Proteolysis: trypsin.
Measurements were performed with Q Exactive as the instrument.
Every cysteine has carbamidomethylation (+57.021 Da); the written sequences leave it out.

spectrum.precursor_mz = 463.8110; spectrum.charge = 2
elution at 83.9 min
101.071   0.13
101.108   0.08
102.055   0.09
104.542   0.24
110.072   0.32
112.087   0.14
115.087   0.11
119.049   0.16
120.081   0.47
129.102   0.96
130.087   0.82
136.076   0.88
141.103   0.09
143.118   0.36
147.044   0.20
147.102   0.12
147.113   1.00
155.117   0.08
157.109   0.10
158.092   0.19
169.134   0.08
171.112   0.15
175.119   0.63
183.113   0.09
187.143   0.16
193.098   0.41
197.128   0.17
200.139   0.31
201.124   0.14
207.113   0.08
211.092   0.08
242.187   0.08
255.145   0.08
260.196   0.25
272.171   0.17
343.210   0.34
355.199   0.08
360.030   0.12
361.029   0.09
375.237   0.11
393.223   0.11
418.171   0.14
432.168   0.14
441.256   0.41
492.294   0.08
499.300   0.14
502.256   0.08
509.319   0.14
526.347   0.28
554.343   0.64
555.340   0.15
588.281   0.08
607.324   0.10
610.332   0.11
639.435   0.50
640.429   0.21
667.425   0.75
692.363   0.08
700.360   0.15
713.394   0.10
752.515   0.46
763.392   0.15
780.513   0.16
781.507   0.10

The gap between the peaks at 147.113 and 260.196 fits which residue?
A difference of 113.083 is observed; it matches leucine or isoleucine (L/I), residue mass 113.084.

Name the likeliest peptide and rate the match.
RLNGLLLK
Confidence: 95%

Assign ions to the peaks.
101.108 is imm(K) | 112.087 is imm(R-NH3) | 129.102 is y1-H2O | 130.087 is y1-NH3 | 147.113 is y1 | 242.187 is y2-H2O | 260.196 is y2 | 441.256 is b4 | 526.347 is a5 | 554.343 is b5 | 639.435 is a6 | 667.425 is b6 | 752.515 is a7 | 780.513 is b7

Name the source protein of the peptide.
Chaperone protein HtpG (htpG, Q7WQ31), residues 627 to 634.

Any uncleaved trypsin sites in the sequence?
1 skipped, after R1.

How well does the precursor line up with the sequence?
Expected m/z 463.8109; deviation +0.2 ppm.

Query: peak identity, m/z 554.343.
m/z 554.343 is assigned as b5, that is, the first 5 residues (RLNGL), charge 1+.